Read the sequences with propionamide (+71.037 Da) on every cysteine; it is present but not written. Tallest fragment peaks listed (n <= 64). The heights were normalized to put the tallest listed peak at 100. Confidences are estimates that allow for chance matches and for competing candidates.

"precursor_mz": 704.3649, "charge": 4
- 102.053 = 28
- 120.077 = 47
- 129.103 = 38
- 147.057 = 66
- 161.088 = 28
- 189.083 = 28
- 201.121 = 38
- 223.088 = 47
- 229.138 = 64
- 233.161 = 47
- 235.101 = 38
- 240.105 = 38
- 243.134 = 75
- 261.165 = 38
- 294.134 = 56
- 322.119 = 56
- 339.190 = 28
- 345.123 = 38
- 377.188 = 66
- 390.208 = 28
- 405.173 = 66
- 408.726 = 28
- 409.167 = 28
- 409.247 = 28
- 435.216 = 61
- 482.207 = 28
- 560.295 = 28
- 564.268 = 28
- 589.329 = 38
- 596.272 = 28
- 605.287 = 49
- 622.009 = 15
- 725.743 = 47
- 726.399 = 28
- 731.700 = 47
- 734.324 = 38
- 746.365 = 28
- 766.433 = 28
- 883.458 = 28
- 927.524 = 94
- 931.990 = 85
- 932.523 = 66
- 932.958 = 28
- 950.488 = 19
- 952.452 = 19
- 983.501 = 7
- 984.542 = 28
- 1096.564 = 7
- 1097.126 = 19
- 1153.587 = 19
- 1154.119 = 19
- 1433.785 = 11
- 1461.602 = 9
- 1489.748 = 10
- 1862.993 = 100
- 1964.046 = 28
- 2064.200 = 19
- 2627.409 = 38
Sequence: TSCFLEVTPPHVEFTKPLQDVEVK
Match confidence: high
Competing matches: -
Modified residues: only the fixed ones
Monoisotopic mass: 2813.4310 Da
Explained intensity: 29%
Backbone bonds with an ion: 6 of 23
Taxon: Dicentrarchus labrax
Neutral mass: 2813.430 Da
Residues the ladder does not order: T1-L5, E6-V7, P9-H11, V12-K16, P17-Q19, D20-K24
Annotation: 1862.99 is y(16), 927.52 is y(8), 931.99 is y(16) 2+, 229.14 is y(4)-NH3 2+, 605.29 is b(5)-H2O, 129.10 is y(1)-H2O, 345.12 is b(3)-H2O, 589.33 is y(5), 734.32 is b(6)-H2O, 766.43 is y(13) 2+, 1964.05 is y(17), 952.45 is b(8), 1096.56 is y(19) 2+

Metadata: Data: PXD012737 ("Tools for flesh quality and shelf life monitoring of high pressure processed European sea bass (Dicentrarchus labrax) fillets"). The sample derives from Dicentrarchus labrax. The study tests how high pressure processing (600 MPa, 25 °C, 5 min) affects the quality and shelf life of European sea bass fillets stored at 2 °C, compared with unprocessed control fillets. Label-free SWATH-MS proteomics was run on pooled myofibrillar and sarcoplasmic protein extracts from control and processed fillets after short-term and long-term storage. Experimental condition: run type: pooled QC. Digested with trypsin. The data come from TripleTOF 5600.